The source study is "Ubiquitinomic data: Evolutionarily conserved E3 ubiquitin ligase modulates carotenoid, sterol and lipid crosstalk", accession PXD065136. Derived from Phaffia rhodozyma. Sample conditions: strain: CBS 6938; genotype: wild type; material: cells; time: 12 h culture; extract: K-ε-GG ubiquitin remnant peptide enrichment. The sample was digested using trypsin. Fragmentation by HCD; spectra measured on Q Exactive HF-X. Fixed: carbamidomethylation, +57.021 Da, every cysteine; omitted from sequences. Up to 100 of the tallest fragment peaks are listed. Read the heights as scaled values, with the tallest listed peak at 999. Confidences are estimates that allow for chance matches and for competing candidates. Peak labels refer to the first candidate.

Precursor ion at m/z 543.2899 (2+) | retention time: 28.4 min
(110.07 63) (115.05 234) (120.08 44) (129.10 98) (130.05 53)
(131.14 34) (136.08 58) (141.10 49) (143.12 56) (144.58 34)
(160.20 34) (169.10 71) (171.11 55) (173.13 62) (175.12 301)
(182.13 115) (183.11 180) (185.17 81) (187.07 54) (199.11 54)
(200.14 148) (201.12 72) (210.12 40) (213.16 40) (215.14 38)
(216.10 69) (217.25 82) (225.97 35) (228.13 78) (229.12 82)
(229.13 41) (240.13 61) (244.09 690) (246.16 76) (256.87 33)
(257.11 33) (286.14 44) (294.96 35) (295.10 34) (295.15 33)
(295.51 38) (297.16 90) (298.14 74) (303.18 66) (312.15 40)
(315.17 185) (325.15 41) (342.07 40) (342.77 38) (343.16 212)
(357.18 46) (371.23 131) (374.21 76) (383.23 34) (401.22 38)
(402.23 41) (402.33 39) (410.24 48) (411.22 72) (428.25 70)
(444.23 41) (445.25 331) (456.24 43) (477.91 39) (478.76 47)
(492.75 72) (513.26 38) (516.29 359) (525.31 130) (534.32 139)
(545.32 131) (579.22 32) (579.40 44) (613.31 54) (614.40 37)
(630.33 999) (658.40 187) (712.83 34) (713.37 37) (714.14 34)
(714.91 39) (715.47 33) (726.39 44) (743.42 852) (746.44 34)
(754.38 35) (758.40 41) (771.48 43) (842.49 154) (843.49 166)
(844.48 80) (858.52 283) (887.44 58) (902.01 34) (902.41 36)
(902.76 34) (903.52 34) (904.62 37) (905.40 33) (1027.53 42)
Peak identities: 630.33 y6+, 743.42 y7+, 244.09 b3+, 516.29 y5+, 445.25 y4+, 175.12 y1+, 115.05 b2+, 343.16 b4+, 315.17 a4+, 843.49 y8+ isotope, 842.49 y8+, 200.14 internal LN-CO, 229.12 internal EV, 185.17 internal VL-CO, 228.13 internal LN, 374.21 y3+, 246.16 y2+, 201.12 internal EV-CO, 428.25 a5+, 216.10 a3+, 613.31 y6-NH3+, 187.07 internal GE, 286.14 internal GEV, 726.39 y7-NH3+, 456.24 b5+, 229.13 y2-NH3+, 325.15 b4-H2O+, 213.16 internal VL
ID: GGEVLNAAQAR [99%]
Elemental formula: C44H76N16O16; Explained intensity: 57%; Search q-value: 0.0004; Neutral mass: 1084.565 Da